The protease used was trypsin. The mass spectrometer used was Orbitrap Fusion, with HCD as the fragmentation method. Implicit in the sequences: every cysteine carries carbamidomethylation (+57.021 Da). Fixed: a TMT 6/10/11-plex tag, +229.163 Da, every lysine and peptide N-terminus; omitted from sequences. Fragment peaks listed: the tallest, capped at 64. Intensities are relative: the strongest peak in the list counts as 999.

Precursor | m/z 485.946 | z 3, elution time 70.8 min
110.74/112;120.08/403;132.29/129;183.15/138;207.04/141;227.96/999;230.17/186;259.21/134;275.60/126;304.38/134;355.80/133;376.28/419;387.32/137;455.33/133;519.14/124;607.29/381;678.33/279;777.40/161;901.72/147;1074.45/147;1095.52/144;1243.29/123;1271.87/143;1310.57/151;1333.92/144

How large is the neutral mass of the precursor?
That works out to 1454.816 Da: (m/z − 1.00728) × 3.

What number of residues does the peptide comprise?
Residues: 9.

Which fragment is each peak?
  376.28 y1
  607.29 b3
  678.33 b4
  777.40 b5
  120.08 imm(F)
  230.17 tag ion

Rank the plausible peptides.
DFDAVGFVK
Assignment confidence: 98%

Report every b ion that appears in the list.
b3, b4 and b5.

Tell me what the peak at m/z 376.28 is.
What appears at m/z 376.28 is y1, namely the last residue (K), charge 1+.